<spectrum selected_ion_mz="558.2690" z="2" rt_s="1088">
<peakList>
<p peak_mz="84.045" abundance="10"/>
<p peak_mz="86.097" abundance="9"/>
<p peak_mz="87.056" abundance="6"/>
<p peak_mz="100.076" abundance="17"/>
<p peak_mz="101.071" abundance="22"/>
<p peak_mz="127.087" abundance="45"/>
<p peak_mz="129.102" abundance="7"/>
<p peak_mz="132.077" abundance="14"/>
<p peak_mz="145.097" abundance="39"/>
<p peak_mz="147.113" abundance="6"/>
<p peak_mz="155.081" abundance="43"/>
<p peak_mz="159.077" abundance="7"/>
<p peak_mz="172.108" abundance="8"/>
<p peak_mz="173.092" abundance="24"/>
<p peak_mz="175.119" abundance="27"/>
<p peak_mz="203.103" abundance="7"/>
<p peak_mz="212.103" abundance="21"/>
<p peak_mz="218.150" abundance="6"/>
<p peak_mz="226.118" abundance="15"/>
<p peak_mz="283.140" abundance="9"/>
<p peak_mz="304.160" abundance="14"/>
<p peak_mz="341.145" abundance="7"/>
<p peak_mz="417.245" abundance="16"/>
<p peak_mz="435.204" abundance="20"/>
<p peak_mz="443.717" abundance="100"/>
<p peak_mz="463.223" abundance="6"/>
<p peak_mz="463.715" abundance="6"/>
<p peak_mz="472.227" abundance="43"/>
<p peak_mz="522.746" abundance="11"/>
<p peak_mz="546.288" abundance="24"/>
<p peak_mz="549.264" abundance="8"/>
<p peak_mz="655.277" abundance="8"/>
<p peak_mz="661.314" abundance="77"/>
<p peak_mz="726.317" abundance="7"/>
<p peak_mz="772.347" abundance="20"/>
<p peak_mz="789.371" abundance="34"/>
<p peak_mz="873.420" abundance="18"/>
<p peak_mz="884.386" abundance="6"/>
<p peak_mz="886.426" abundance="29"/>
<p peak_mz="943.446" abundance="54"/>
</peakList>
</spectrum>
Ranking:
1. ATGPQDEIER [0.99]
Error: -1.8 ppm | Matched intensity: 82% | Bond coverage: 9 of 9 | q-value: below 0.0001 | Species: Paracoccus denitrificans | Order not fixed by the main ion series: none
Assignments: 443.717: y7^2, 661.314: y5, 943.446: y8, 155.081: b2-H2O, 472.227: y8^2, 145.097: a2, 789.371: y6, 886.426: y7, 175.119: y1, 546.288: y4, 173.092: b2, 101.071: Imm-Q, 212.103: b3-H2O, 772.347: y6-NH3, 435.204: y7-NH3^2, 417.245: y3, 226.118: internal PQ, 304.160: y2, 522.746: y9^2, 84.045: Imm-E-H2O, 283.140: internal GPQ, 86.097: Imm-L/I, 549.264: parent-H2O^2, 159.077: internal TG, 341.145: internal PQD, 463.715: y8-NH3^2, 463.223: y8-H2O^2

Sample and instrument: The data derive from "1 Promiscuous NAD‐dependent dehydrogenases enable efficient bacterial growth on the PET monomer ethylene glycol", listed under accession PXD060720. This one is from Paracoccus denitrificans SD1. The sample: material: cells. Digestion: trypsin. Spectra were recorded on Orbitrap Exploris 480 using HCD fragmentation.